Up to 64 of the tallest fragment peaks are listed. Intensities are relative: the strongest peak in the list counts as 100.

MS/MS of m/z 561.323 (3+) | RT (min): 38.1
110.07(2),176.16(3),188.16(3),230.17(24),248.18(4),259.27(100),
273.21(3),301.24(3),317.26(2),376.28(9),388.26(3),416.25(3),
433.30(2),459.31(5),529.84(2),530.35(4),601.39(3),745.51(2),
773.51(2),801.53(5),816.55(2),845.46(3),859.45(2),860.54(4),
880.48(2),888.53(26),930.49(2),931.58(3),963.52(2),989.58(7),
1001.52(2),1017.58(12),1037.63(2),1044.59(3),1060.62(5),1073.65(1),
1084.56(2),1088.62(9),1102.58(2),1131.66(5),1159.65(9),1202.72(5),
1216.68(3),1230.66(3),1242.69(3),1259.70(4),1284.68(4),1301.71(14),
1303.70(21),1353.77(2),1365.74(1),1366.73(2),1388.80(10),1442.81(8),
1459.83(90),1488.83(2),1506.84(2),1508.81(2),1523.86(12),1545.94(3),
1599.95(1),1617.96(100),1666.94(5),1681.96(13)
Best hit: [+229.1629]-WK[+229.1629]DEAAM[+15.9949]K[+229.1629]
Probability: 90%
Mods: a TMT 6/10/11-plex tag on the N-terminus, a TMT 6/10/11-plex tag on K2, oxidation on M7 and a TMT 6/10/11-plex tag on K8 | Theoretical neutral mass: 1680.9478 Da | Matched intensity: 26% | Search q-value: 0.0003 | Source protein: Putative monooxygenase YcnE (ycnE, P94425) | Protein positions: 56-63 | Protein's organism: Bacillus subtilis | Measured neutral mass: 1680.947 Da | Order not fixed by the main ion series: none
Explained peaks:
| m/z | ion |
|---|---|
| 888.53 | b3 |
| 230.17 | cleaved tag |
| 1681.96 | prec |
| 1017.58 | b4 |
| 1159.65 | b6 |
| 1088.62 | b5 |
| 376.28 | y1 |
| 989.58 | a4 |
| 1060.62 | a5 |
| 1202.72 | y7-CH4SO |
| 1131.66 | a6 |
| 459.31 | y2-CH4SO |
| 530.35 | y3-CH4SO |
| 860.54 | a3 |
| 601.39 | y4-CH4SO |
| 1242.69 | b7-CH4SO |
| 845.46 | y6-CH4SO |
| 388.26 | a1 |
| 416.25 | b1 |
| 773.51 | b2 |
| 745.51 | a2 |

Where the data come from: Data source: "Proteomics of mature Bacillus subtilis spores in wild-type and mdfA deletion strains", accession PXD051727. Sample origin: Bacillus subtilis PY79. Sample details: strain: PY79; material: mature spores; extract: high pH reversed-phase peptide fraction; fraction: 5. The proteins had been digested by trypsin. Instrument for these spectra: Orbitrap Fusion.